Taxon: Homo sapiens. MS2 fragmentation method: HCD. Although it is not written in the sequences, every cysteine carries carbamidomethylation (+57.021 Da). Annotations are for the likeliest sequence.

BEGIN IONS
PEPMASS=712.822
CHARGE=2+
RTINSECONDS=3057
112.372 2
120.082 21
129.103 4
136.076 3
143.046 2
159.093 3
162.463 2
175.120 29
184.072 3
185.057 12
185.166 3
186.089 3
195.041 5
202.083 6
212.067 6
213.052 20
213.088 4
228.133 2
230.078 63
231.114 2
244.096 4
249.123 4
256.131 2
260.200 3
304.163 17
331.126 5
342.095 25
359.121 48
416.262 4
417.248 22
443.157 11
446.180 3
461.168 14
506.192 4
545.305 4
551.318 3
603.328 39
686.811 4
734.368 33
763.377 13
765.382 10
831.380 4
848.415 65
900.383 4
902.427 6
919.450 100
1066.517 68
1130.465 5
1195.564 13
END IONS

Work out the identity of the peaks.
immonium F = 120.082 | immonium W = 159.093 | y1 = 175.120 | internal AN = 186.089 | a2 = 202.083 | b2-H2O = 212.067 | b2-NH3 = 213.052 | b2 = 230.078 | internal NE = 244.096 | y2 = 304.163 | a3 = 331.126 | b3-NH3 = 342.095 | b3 = 359.121 | y3 = 417.248 | b4 = 506.192 | y4 = 603.328 | y5 = 734.368 | y6-NH3 = 831.380 | y6 = 848.415 | y7-NH3 = 902.427 | y7 = 919.450 | y8 = 1066.517 | y9 = 1195.564

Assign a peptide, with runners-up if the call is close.
DNEFANMWIER
Match probability: 0.99

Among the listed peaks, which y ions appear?
y1, y2, y3, y4, y5, y6, y7, y8 and y9.

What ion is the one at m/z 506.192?
m/z 506.192 is due to b4, that is, the first 4 residues (DNEF), charge 1+.